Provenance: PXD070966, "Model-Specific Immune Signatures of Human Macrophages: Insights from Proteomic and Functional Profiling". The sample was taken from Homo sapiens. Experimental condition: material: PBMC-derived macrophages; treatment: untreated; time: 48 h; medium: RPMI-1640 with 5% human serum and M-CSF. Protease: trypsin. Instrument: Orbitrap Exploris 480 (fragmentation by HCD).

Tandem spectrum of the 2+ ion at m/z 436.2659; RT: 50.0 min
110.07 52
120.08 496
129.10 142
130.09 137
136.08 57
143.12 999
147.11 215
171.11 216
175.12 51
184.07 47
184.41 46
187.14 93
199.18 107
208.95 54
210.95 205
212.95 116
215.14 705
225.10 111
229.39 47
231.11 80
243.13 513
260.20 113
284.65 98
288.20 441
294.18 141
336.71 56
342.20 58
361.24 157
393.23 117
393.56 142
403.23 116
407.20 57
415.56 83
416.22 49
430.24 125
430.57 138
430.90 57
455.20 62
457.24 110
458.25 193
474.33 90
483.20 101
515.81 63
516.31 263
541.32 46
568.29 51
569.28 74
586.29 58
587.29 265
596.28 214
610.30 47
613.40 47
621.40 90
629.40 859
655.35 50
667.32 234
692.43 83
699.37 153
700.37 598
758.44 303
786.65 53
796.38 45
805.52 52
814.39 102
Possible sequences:
  LELLDLR - 98%
Calculated mass: 870.5175 Da
Precursor error: -0.3 ppm
Bonds covered: 6 of 6
Precursor neutral mass: 870.517 Da
Marked peaks: {"175.12": "y1", "215.14": "a2", "243.13": "b2", "288.20": "y2", "342.20": "int. LLD", "403.23": "y3", "516.31": "y4", "629.40": "y5", "758.44": "y6"}